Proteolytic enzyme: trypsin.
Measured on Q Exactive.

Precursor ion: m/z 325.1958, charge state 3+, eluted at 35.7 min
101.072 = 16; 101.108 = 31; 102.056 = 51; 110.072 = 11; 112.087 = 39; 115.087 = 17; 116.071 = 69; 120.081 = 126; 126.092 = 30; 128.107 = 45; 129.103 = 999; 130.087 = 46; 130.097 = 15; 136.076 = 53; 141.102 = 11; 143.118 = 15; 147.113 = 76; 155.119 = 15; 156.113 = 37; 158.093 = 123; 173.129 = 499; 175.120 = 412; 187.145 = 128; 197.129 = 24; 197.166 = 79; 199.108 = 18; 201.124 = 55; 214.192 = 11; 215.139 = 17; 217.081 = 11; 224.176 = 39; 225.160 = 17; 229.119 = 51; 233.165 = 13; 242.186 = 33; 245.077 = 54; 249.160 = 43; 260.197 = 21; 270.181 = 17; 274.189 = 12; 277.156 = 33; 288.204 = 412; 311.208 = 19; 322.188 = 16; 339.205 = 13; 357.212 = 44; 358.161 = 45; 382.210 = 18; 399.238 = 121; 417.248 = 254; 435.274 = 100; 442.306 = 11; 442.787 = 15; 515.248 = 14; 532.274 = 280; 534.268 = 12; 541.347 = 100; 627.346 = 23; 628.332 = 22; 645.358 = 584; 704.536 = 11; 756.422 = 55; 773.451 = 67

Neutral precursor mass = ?
With 1.00728 as the proton mass, (m/z − 1.00728) × 3 = 972.566 Da.

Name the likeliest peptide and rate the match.
SLKLDELR 0.99

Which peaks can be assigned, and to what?
y1 (175.12), y2 (288.20), y3 (417.25), y4 (532.27), y5 (645.36), y6 (773.45), b2 (201.12), b4 (442.31), y1-NH3 (158.09), y3-H2O (399.24), y4-NH3 (515.25), y5-H2O (627.35), y5-NH3 (628.33), y6-NH3 (756.42), b3-H2O (311.21), a2 (173.13), internal-LK-CO (214.19), internal-DE-CO (217.08), internal-LD (229.12), internal-LK (242.19), internal-DE (245.08), internal-KLD (357.21), internal-LDE (358.16), Imm-K (101.11), Imm-E (102.06), Imm-R-NH3 (112.09)

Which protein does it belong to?
Oligopeptidase F (HMPREF9195_00828, A0AA87NN43, Treponema medium), residues 302 to 309.

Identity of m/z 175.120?
m/z 175.120: y1, the last residue (R), charge 1+.

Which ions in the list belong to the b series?
b2 and b4.

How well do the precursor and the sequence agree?
A theoretical m/z of 325.1941 puts the error at +5.3 ppm.